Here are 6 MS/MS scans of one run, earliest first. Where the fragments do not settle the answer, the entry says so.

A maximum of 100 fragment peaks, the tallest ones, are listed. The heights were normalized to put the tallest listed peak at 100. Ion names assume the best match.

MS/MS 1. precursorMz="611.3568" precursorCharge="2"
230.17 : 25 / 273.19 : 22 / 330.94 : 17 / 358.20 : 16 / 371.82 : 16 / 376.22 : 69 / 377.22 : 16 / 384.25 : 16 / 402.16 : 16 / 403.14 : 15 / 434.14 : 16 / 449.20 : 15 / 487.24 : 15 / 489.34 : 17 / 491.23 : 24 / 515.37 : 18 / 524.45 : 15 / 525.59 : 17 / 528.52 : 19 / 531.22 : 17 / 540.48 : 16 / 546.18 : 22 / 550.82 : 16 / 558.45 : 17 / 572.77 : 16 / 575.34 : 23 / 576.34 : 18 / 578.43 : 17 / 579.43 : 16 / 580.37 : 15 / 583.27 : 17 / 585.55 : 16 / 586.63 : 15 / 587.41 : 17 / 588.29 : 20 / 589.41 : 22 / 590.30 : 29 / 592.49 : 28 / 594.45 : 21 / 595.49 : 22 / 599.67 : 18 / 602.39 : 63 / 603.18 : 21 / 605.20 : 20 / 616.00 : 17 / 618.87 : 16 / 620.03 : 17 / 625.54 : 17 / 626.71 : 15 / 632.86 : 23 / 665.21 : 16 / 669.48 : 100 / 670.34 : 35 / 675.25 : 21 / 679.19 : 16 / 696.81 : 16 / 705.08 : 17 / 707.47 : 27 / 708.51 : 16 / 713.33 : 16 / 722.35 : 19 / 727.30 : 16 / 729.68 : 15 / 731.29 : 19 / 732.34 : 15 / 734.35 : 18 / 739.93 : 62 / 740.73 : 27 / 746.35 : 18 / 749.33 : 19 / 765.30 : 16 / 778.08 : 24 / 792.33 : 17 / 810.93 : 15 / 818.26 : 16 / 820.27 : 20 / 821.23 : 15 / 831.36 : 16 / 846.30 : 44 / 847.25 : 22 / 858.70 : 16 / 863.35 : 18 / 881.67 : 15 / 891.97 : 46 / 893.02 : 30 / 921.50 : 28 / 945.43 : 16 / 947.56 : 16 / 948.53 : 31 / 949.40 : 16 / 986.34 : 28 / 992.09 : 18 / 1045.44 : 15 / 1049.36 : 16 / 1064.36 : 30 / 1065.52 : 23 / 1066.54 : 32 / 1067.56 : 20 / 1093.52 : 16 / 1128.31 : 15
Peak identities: y1 +K(tmt) at 376.22, y2 +D at 491.23, y4 +SE at 707.47, y6 +TL at 921.50, b2 +(tmt)-AT at 402.16, b3 +L at 515.37, b6 +SED at 846.30, y1-H2O at 358.20, b2-H2O at 384.25, b5-H2O at 713.33, a1 at 273.19, a3 at 487.24, y1 isotope at 377.22, y4 isotope at 708.51, b6 isotope at 847.25
Potential peptides:
  (tmt)-ATLSEDK(tmt) (80%)

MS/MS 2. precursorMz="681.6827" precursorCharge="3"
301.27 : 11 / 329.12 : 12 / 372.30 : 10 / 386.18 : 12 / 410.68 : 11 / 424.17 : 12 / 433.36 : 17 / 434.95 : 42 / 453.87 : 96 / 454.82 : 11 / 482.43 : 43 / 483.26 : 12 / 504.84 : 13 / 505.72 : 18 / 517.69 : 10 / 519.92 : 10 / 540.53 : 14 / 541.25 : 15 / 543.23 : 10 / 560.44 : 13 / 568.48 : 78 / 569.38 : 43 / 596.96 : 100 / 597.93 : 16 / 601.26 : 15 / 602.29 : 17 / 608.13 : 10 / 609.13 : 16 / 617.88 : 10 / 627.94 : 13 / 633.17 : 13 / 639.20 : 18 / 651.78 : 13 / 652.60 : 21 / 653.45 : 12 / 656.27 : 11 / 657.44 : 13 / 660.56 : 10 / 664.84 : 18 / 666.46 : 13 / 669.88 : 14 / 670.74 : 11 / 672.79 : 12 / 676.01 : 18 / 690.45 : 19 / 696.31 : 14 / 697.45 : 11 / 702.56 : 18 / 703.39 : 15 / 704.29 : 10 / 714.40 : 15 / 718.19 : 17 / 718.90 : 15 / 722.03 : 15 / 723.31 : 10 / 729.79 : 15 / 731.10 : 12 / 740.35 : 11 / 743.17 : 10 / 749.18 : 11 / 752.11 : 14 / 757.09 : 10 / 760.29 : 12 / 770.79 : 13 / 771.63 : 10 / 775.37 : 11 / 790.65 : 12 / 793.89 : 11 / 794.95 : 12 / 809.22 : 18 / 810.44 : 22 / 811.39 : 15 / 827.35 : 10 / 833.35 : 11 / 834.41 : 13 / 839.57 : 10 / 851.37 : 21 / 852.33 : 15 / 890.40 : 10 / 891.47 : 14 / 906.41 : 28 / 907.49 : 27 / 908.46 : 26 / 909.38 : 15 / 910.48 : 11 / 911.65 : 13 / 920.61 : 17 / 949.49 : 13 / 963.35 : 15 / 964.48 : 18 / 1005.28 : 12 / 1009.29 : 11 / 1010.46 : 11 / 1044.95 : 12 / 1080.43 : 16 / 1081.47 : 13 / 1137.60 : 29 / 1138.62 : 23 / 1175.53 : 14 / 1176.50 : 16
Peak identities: none made
Potential peptides: no reliable match

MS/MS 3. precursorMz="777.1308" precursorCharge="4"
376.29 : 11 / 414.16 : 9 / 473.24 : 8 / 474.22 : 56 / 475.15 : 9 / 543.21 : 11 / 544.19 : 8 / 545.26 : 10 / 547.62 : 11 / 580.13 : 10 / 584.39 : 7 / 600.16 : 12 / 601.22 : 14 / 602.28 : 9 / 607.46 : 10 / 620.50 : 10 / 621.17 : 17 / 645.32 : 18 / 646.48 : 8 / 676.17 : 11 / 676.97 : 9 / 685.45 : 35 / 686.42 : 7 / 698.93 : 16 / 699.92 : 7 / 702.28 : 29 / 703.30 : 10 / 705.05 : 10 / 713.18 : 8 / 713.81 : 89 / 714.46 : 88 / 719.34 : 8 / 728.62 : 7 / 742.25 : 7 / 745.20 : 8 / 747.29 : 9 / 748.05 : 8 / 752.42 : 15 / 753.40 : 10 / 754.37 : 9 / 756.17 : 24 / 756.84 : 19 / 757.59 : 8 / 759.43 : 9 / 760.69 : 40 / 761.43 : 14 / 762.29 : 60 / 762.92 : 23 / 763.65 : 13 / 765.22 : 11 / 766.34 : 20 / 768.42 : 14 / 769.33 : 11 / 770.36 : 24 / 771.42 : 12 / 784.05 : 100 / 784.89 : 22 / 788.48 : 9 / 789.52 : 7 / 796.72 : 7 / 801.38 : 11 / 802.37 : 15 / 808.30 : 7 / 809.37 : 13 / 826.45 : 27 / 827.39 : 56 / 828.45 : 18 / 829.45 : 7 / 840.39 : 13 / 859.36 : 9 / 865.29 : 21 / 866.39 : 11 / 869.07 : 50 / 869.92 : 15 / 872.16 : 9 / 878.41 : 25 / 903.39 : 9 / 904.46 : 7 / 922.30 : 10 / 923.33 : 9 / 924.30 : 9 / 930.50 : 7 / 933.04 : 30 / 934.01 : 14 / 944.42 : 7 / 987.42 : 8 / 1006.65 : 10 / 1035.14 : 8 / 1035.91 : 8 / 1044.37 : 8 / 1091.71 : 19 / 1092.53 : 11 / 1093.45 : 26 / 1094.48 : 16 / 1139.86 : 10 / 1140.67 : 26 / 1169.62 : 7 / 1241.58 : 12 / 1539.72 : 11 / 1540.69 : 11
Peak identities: none made
Potential peptides: unknown

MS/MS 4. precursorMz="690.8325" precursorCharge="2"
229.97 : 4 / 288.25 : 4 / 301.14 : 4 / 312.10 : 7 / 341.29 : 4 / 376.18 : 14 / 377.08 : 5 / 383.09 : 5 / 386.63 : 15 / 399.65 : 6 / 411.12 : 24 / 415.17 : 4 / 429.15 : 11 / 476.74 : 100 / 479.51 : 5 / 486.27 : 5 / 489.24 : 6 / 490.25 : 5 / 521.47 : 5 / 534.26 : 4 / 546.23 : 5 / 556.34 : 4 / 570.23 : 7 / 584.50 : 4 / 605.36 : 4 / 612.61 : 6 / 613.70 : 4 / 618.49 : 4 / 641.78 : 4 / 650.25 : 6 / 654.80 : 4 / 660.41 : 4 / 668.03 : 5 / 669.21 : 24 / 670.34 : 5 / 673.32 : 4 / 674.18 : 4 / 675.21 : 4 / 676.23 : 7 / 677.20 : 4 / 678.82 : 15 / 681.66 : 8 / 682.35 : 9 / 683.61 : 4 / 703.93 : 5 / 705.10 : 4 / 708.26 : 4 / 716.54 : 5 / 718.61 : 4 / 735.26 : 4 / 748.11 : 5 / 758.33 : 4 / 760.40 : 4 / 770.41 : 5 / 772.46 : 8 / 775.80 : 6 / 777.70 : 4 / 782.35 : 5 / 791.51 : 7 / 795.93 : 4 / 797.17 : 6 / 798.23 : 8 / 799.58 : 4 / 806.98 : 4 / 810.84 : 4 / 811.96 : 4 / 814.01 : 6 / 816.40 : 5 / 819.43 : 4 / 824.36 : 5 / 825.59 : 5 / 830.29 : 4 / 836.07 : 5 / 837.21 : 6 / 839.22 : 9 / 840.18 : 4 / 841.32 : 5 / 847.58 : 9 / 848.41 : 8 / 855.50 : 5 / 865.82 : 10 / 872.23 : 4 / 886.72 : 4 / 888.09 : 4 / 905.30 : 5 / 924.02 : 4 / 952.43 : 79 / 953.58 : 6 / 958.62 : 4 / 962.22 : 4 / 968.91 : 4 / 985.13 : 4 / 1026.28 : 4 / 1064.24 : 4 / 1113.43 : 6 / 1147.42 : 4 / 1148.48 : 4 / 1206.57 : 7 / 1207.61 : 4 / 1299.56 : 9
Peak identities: none made
Potential peptides: no reliable match

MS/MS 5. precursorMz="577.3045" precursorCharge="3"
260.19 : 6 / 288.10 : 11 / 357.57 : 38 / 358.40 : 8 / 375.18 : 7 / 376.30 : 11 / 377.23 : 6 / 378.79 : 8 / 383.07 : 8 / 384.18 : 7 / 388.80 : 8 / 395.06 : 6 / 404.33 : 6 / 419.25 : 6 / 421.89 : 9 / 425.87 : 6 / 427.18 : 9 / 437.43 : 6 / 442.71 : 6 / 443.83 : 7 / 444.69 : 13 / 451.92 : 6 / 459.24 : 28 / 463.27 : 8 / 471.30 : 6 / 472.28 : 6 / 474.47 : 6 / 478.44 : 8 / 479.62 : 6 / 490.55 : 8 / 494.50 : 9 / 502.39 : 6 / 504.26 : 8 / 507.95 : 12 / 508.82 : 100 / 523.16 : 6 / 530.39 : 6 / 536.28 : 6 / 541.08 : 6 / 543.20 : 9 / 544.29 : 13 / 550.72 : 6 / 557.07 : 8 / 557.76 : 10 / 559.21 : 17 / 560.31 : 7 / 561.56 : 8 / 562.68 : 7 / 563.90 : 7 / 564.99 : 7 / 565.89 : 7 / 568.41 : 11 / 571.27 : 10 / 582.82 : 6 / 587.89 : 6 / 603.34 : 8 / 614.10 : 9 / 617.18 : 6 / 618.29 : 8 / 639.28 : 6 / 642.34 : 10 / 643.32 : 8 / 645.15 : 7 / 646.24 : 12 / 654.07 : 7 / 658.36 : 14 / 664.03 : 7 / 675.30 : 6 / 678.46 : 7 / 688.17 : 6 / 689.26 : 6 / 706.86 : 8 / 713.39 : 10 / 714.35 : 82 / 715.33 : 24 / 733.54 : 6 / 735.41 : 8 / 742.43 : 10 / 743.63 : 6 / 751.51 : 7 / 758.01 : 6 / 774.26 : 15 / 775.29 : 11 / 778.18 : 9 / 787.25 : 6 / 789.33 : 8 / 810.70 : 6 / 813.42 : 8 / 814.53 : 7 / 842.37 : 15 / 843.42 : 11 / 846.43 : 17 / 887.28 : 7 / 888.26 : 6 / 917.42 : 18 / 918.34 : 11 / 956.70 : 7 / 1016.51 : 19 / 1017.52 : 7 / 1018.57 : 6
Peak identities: y2 +IR at 288.10, y6 at 714.35, y6 2+ at 357.57, y7 +V at 813.42, b4 at 658.36, b5 +M at 789.33, b6 +Q at 917.42, b6 2+ at 459.24, b7 +V at 1016.51, b7 2+ at 508.82, b8 2+ +P at 557.76, precursor-H2O 3+ at 571.27, y6 isotope at 715.33, b6 isotope at 918.34, b7 isotope at 1017.52
Potential peptides:
  (tmt)-IEGEMQVPDVDIR (95%)
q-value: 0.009
Protein's organism: Homo sapiens

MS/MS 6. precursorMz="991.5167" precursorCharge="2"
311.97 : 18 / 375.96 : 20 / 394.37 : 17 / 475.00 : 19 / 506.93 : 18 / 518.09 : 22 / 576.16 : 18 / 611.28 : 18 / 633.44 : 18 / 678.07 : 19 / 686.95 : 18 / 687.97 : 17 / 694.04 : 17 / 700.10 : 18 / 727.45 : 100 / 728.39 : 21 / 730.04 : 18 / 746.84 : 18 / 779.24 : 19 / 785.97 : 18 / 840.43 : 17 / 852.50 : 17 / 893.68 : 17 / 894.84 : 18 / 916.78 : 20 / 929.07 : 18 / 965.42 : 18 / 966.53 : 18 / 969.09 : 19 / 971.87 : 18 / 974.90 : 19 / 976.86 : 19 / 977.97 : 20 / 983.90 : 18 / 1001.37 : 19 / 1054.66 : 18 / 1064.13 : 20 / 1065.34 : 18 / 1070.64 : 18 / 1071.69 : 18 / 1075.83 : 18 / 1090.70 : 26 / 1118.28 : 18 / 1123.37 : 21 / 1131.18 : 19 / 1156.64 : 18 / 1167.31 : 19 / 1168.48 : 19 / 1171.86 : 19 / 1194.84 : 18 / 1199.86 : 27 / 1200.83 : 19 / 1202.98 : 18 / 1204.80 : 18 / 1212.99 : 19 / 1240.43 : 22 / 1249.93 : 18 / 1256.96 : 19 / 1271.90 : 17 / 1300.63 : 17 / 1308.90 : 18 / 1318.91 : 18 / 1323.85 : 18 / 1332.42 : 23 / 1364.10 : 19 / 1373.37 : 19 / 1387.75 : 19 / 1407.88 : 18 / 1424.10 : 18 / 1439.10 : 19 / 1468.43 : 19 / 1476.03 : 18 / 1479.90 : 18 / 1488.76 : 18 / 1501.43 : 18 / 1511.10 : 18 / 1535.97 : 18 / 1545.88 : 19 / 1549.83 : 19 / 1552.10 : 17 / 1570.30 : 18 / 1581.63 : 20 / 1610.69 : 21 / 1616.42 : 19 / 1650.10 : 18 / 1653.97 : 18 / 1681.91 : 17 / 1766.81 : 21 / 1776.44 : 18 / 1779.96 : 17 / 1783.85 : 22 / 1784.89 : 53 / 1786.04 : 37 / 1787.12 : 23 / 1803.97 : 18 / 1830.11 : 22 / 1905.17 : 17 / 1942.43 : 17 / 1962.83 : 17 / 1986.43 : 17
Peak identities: none made
Potential peptides: unknown

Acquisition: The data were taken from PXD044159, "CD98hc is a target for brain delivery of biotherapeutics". The biological source of the sample is Homo sapiens. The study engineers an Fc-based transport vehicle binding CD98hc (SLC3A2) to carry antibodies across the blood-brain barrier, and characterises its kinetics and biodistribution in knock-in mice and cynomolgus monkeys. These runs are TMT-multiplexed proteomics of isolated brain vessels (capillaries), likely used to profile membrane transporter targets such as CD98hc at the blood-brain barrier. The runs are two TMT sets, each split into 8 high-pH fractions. Proteolysis was carried out with trypsin. Spectra were acquired by CID fragmentation; the instrument was Orbitrap Fusion. Expect fragment mass errors of up to 0.5 m/z.